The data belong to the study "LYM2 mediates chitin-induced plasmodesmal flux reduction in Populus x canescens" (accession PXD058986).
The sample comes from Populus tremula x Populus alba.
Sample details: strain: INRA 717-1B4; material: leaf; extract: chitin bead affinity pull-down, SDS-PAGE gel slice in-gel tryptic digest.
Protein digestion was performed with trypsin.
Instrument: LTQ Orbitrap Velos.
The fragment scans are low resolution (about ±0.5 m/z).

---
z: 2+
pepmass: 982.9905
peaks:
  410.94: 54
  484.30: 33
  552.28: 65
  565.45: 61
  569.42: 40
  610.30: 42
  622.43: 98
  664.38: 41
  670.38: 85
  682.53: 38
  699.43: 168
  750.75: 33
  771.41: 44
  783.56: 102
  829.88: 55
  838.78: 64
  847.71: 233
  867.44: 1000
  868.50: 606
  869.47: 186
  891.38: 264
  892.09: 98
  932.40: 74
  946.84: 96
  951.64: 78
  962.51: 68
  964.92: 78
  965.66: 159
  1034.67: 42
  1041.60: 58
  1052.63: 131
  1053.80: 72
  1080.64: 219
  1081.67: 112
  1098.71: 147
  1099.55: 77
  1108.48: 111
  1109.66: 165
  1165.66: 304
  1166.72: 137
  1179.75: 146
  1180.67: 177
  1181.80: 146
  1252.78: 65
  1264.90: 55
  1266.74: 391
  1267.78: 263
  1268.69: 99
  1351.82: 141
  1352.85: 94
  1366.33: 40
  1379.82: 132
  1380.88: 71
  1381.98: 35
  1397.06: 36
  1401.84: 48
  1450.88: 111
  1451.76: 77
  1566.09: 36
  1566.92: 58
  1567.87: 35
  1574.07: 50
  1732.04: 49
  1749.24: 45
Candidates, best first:
  LASQN[Deamidated]ALSAQLPAFC[Carbamidomethyl]SSAK: fair, 65%
  LASQ[Deamidated]NALSAQLPAFC[Carbamidomethyl]SSAK: speculative, 15%
  LASQNALSAQ[Deamidated]LPAFC[Carbamidomethyl]SSAK: speculative, 15%
Source protein: Putative polygalacturonase non-catalytic subunit (D5086_0000131040, A0A4U5Q728)
Position in protein: 80-98
Measured neutral mass: 1963.966 Da
What each peak is, taking the likeliest candidate: 552.28 -> y_5; 867.44 -> y_8; 1179.75 -> y_11; 1266.74 -> y_12; 1379.82 -> y_13; 1450.88 -> y_14; 783.56 -> y_15++; 847.71 -> y_16++; 891.38 -> y_17++; 1098.71 -> b_11; 1574.07 -> b_15; 962.51 -> y_9-H2O; 569.42 -> b_6-NH3; 682.53 -> b_7-NH3; 1080.64 -> b_11-H2O; 699.43 -> y_6 or b_7; 868.50 -> y_8 iso1; 1099.55 -> b_11 iso1; 1267.78 -> y_12 iso1; 1380.88 -> y_13 iso1; 1451.76 -> y_14 iso1